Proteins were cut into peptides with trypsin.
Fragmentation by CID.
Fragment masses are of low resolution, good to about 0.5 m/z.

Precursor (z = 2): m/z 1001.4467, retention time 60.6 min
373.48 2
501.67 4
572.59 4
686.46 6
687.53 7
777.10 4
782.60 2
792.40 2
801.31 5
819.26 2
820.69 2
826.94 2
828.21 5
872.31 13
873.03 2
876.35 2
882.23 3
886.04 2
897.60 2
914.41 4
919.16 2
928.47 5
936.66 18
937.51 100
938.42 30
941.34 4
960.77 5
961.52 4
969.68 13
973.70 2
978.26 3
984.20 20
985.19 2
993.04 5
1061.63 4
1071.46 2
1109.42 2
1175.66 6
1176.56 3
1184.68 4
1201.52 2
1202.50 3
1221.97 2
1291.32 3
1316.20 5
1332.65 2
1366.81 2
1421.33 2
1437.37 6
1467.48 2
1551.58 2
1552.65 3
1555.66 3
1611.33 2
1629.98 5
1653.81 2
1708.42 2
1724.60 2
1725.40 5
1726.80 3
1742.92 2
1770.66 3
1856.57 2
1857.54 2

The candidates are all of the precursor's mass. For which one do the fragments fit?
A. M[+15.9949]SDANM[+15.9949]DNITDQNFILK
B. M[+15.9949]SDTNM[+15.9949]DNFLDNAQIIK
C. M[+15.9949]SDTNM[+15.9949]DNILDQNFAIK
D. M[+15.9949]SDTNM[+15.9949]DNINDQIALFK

Answer: B
b and y ions matched in the spectrum: 6 for A, 16 for B, 7 for C and 7 for D.

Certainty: firm, 99%
Marked peaks: 572.59 is y5; 686.46 is y6; 801.31 is y7; 826.94 is y14++; 914.41 is y8; 941.34 is b8; 1061.63 is y9; 1071.46 is b9-NH3; 1175.66 is y10; 1176.56 is y10 iso1; 1201.52 is b10; 1551.58 is y13; 1742.92 is b15